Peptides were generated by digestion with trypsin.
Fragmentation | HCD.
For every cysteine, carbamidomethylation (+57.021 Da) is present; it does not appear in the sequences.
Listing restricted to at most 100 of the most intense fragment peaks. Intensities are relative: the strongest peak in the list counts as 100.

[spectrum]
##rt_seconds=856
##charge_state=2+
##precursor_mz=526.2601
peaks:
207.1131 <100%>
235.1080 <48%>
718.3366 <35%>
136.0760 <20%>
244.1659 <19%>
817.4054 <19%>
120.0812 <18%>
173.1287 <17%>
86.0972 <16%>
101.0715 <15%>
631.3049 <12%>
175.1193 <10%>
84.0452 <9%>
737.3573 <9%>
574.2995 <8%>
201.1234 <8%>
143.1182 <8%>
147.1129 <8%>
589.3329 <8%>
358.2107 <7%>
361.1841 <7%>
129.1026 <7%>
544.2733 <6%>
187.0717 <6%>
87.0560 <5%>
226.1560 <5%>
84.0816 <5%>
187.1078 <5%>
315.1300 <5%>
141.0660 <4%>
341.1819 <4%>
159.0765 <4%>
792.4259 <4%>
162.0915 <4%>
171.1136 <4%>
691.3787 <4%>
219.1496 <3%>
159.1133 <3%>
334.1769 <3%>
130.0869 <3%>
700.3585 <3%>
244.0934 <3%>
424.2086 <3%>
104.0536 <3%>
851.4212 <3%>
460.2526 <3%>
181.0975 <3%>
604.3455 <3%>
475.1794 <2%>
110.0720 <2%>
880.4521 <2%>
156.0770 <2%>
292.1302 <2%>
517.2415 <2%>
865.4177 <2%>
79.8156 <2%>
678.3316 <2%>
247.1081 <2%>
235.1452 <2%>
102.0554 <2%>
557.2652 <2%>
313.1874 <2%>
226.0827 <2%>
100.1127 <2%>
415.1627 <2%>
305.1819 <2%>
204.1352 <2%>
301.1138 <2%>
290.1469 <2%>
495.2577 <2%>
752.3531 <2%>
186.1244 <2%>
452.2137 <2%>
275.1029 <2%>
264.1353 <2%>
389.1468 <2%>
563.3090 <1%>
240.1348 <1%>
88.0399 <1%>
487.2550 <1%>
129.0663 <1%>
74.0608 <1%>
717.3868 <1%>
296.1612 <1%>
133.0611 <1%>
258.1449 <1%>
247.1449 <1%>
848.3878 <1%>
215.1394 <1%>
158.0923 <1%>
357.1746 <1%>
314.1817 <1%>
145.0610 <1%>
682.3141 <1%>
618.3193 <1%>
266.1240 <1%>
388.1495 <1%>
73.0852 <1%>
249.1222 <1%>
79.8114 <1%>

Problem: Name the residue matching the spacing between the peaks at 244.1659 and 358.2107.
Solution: Observed 114.0448, residue mass 114.0429, matched to asparagine (N).

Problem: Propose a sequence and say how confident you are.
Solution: SFVSSGENPK
Chance of being right: 0.99

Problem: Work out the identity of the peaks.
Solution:
a2: 207.1131
b2: 235.1080
y7: 718.3366
y2: 244.1659
y8: 817.4054
F immonium: 120.0812
y6: 631.3049
E-H2O immonium: 84.0452
y1: 147.1129
y3: 358.2107
y1-H2O: 129.1026
y5: 544.2733
internal-GE: 187.0717
N immonium: 87.0560
y2-H2O: 226.1560
K-NH3 immonium: 84.0816
internal-VS: 187.1078
y3-NH3: 341.1819
internal-GE-CO: 159.0765
internal-FV-CO: 219.1496
internal-VS-CO: 159.1133
b3: 334.1769
y1-NH3: 130.0869
internal-EN: 244.0934
E immonium: 102.0554
internal-EN-H2O: 226.0827
internal-GEN: 301.1138
y4: 487.2550
internal-FV: 247.1449
internal-SG: 145.0610
internal-SGEN: 388.1495